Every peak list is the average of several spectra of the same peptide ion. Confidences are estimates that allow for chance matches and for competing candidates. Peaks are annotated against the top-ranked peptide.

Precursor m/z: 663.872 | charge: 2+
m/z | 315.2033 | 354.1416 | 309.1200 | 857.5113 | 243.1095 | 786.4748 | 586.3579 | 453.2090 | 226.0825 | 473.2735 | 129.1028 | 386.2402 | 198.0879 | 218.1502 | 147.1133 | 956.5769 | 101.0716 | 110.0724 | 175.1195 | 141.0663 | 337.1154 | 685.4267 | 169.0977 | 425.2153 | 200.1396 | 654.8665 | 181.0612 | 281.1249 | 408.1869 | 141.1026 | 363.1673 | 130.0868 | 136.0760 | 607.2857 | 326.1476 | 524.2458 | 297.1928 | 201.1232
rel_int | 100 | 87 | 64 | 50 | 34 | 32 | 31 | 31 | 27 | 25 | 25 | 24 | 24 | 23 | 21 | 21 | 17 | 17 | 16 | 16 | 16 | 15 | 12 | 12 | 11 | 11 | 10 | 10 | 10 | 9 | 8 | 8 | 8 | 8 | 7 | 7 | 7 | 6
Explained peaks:
- 315.2033: y3
- 354.1416: b3-NH3
- 857.5113: y9
- 243.1095: b2
- 786.4748: y8
- 586.3579: y6
- 453.2090: b4-NH3
- 226.0825: b2-NH3
- 473.2735: y5
- 129.1028: y1-H2O
- 386.2402: y4
- 218.1502: y2
- 147.1133: y1
- 956.5769: y10
- 101.0716: imm. Q
- 685.4267: y7
- 169.0977: internal AP
- 200.1396: y2-H2O
- 654.8665: precursor-H2O^2+
- 141.1026: internal AP-CO
- 130.0868: y1-NH3
- 524.2458: b5-NH3
- 297.1928: y3-H2O
- 201.1232: y2-NH3
Best candidate: (+57.02)-QGQVATVLSAPAK [0.99]
Modified residues: carbamidomethylation on the N-terminus; Elemental formula: C57H99N17O19; Calculated mass: 1325.7303 Da; Bond coverage: 11 of 12; Protein's organism: Escherichia coli

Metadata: Taxonomy: Escherichia coli. Precursor fragmentation: HCD.